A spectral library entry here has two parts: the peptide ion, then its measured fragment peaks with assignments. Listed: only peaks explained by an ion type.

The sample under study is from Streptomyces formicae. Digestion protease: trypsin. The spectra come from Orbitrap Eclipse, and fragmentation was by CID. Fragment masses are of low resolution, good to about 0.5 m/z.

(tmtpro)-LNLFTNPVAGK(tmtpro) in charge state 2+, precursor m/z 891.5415
(418.27, 20.5) = b1;(451.32, 14.7) = y1;(508.34, 44.2) = y2;(532.31, 24.8) = b2;(579.38, 49.1) = y3;(645.40, 33.1) = b3;(678.49, 6.6) = y4;(757.49, 6.9) = y5-H2O;(775.51, 100.0) = y5;(776.40, 7.6) = y5 13C
(792.50, 48.0) = b4;(793.51, 7.3) = b4 13C;(882.50, 16.9) = parent-H2O 2+;(989.56, 12.2) = b6-H2O;(990.52, 52.2) = y7;(1007.59, 90.0) = b6;(1008.51, 16.9) = b6 13C;(1104.57, 7.7) = b7;(1137.62, 34.2) = y8;(1186.62, 5.9) = b8-NH3
(1203.67, 39.7) = b8;(1204.65, 5.7) = b8 13C;(1250.78, 14.6) = y9;(1257.68, 8.2) = b9-NH3;(1274.74, 39.3) = b9;(1275.69, 8.0) = b9 13C;(1331.71, 9.5) = b10;(1364.81, 45.5) = y10;(1365.69, 5.3) = y10 13C
Reliability: firm, 99%

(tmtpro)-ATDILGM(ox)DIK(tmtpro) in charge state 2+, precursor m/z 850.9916
(451.21, 52.8) = y1;(564.41, 100.0) = y2;(592.14, 44.8) = b3;(679.40, 20.0) = y3;(705.33, 37.2) = b4;(818.40, 52.5) = b5;(841.98, 31.6) = parent-H2O 2+;(875.43, 15.7) = b6;(883.40, 41.6) = y5;(996.53, 41.3) = y6
(1109.64, 63.1) = y7;(1137.57, 72.1) = b8;(1138.60, 13.3) = b8 13C;(1224.64, 14.8) = y8;(1250.59, 54.6) = b9;(1325.72, 31.7) = y9
Reliability: firm, 99%

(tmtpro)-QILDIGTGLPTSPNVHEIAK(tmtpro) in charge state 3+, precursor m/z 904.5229
(433.29, 16.5) = b1;(451.27, 51.9) = y1;(522.35, 57.3) = y2;(523.41, 15.4) = y2 13C;(546.32, 25.0) = b2;(606.37, 29.9) = y8 2+;(635.43, 69.1) = y3;(636.51, 20.2) = y3 13C;(659.40, 14.7) = b3;(748.93, 93.9) = y11 2+
(764.49, 40.5) = y4;(765.48, 15.9) = y4 13C;(774.47, 99.5) = b4;(775.44, 34.9) = b4 13C;(834.47, 17.6) = y13 2+;(887.65, 37.9) = b5;(888.57, 20.8) = b5 13C;(970.05, 49.1) = y16 2+;(974.45, 23.9) = b16 2+;(1039.54, 58.9) = b17 2+
(1045.59, 15.1) = b7;(1083.87, 22.8) = y18 2+;(1096.08, 57.1) = b18 2+;(1102.64, 26.1) = b8;(1103.66, 22.0) = b8 13C;(1211.67, 54.8) = y8;(1212.61, 28.7) = y8 13C;(1215.74, 100.0) = b9;(1496.75, 50.6) = y11;(1500.88, 14.5) = b12
Reliability: firm, 99%